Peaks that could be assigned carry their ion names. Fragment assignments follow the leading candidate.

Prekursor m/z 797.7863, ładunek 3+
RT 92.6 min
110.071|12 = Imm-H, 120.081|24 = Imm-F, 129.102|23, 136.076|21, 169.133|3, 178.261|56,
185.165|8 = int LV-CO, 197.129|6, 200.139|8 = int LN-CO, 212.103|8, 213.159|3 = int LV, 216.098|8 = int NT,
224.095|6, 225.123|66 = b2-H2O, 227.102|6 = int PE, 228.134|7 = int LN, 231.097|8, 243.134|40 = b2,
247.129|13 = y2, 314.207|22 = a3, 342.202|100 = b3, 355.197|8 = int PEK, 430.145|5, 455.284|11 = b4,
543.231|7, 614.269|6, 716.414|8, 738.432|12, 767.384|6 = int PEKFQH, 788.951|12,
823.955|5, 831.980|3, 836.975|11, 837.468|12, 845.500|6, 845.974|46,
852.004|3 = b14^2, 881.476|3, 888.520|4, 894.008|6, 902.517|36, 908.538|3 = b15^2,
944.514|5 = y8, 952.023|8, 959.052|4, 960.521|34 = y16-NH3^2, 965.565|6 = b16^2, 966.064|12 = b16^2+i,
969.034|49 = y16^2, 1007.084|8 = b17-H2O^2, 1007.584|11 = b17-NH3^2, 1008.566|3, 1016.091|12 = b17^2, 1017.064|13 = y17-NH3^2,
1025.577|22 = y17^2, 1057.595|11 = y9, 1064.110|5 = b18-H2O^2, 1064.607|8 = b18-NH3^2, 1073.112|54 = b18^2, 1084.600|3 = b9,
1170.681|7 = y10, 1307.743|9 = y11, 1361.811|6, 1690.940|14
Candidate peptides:
#1 [+42.0106]-SLVIPEKFQHILRVLNTNID	99%
Calculated monoisotopic mass: 2390.3322 Da
Intensity explained: 64%
Cleavages seen: 12 of 19
Organism: Homo sapiens
Precursor neutral mass: 2390.337 Da
Order taken from the database: S1-L2, P5-Q9, R13-V14, I19-D20

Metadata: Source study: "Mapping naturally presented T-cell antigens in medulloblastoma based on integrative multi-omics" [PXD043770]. Taxon: Homo sapiens. Experimental condition: material: brain tumor tissue; clinical group: medulloblastoma; extract: HLA class II immunoprecipitation (Tü39 and L243). Take into account that no protease digestion was applied to these peptides. MS2 spectra: HCD, acquired on Orbitrap Fusion Lumos.